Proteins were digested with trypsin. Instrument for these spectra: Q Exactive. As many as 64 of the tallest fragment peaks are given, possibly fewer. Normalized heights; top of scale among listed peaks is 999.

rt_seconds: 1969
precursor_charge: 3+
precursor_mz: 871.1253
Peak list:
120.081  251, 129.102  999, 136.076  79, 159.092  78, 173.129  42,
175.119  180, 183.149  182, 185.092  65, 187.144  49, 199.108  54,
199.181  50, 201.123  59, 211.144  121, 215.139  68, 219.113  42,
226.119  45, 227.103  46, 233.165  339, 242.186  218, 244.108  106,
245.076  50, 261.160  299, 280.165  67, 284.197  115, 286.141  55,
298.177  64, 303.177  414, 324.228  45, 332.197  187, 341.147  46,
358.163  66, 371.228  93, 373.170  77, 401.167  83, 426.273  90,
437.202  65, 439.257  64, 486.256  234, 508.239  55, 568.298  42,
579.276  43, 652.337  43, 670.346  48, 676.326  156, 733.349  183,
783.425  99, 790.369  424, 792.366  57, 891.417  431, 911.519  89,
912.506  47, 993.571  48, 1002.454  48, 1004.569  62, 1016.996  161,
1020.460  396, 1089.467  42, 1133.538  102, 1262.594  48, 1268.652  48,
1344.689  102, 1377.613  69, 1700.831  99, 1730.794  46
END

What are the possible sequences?
IKEDPSLKPILDEIETGGPAAMMR
Confidence: 90%

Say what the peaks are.
y1 175.119, GPA internal 226.119, b2 242.186, PSL-H2O internal 280.165, PSL internal 298.177, PIL internal 324.228, LDE internal 358.163, b3 371.228, KED internal 373.170, PSLK internal 426.273, y3 437.202, PILD internal 439.257, b4 486.256, y4 508.239, PILDE internal 568.298, y5 579.276, b6 670.346, y6 676.326, y7 733.349, b7 783.425, y8 790.369, y9 891.417, b8 911.519, y10-H2O 1002.454, y10 1020.460, y11 1133.538, y12 1262.594, y13 1377.613, y16 1700.831

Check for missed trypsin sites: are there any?
Missed cleavage count: 1; located after K2.

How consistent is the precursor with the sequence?
The calculated value is m/z 871.1205, and the resulting error is +5.5 ppm.

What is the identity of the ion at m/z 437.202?
It is y3 at m/z 437.202: the last 3 residues (MMR), charge 1+.